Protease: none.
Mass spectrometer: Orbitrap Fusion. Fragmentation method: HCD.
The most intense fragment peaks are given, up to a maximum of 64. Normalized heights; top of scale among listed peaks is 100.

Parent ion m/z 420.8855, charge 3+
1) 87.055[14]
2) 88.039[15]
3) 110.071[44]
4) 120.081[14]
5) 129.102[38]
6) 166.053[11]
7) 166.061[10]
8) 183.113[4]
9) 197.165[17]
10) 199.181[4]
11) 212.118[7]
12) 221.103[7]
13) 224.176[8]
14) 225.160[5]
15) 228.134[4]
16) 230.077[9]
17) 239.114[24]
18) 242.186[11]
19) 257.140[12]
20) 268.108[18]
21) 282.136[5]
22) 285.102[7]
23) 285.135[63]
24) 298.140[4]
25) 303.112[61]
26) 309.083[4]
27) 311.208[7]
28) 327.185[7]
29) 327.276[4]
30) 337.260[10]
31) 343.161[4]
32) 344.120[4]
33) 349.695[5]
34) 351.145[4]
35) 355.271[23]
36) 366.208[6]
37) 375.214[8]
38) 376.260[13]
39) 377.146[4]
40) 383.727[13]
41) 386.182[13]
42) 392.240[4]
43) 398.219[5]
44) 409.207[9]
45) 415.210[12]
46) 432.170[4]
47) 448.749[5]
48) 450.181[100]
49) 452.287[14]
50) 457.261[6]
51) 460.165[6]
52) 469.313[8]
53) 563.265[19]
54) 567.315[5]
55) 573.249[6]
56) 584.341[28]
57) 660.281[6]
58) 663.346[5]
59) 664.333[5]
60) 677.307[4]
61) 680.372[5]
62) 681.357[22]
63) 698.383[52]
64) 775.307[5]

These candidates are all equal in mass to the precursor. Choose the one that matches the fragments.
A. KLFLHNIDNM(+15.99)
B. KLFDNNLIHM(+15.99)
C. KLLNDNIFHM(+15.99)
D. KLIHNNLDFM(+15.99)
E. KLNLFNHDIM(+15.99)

C, namely KLLNDNIFHM(+15.99).

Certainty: 0.99
Ions assigned:
450.181: y3
285.135: internal-FH
303.112: y2
698.383: b6
110.071: imm H
584.341: b5
239.114: y2-CH4SO
355.271: b3
681.357: b6-NH3
563.265: y4
88.039: imm D
87.055: imm N
452.287: b4-NH3
120.081: imm F
386.182: y3-CH4SO
257.140: internal-FH-CO
415.210: parent-NH3^3
242.186: b2
166.053: y1
337.260: b3-H2O
230.077: internal-ND
224.176: b2-H2O
469.313: b4
285.102: y2-H2O
660.281: y5-NH3
398.219: internal-IFH
775.307: y6-NH3
349.695: b6^2
680.372: b6-H2O
282.136: y4^2
225.160: b2-NH3
567.315: b5-NH3
677.307: y5
327.276: a3
344.120: internal-NDN
343.161: internal-LND
432.170: y3-H2O
228.134: internal-LN